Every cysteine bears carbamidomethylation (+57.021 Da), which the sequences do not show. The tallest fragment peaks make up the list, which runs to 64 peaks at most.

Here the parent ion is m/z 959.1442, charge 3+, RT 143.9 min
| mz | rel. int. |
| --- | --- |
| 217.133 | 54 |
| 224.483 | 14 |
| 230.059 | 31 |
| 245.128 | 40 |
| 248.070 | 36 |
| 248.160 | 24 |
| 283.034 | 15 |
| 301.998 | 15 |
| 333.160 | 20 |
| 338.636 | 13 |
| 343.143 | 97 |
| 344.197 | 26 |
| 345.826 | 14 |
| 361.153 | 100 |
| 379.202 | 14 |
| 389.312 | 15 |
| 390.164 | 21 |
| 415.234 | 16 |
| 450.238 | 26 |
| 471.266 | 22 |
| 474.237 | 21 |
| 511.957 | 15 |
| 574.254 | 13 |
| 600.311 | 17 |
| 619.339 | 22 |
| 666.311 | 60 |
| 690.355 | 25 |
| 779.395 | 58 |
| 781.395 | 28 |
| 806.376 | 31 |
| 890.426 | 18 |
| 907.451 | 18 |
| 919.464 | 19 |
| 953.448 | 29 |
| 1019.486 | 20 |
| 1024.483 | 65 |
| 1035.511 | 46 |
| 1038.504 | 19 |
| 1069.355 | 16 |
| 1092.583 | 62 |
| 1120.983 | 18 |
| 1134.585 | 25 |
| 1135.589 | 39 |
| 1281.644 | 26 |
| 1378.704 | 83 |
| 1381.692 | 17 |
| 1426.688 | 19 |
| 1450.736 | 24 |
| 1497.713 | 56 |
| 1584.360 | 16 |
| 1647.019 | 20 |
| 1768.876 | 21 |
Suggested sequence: CSILPLSHNQEFAPFVQQLSEAMTK
Conf.: confident, 99%
Modifications: only the fixed ones; Error: +2.2 ppm; From protein: Glycine--tRNA ligase (GARS1, A0A671WH87); Taxon: Sparus aurata; Order taken from the database: C1-S2, P5-F12, S20-E21, T24-K25
Peak assignments: 217.133 internal PF-CO | 230.059 b2-H2O | 245.128 internal PF | 248.070 b2 | 248.160 y2 | 333.160 a3 | 343.143 b3-H2O | 344.197 internal PFV | 361.153 b3 | 379.202 y3 | 415.234 internal APFV | 450.238 y4 | 474.237 b4 | 600.311 internal PFVQQ | 666.311 y6 | 779.395 y7 | 890.426 y8-NH3 | 907.451 y8 | 1035.511 y9 | 1134.585 y10 | 1281.644 y11 | 1378.704 y12 | 1426.688 b12 | 1497.713 b13

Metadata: Taxonomy: Sparus aurata. Sample conditions: material: liver; trial: net handling; time: 45 days. The protein sample was treated with trypsin for digestion. Acquisition instrument: Q Exactive.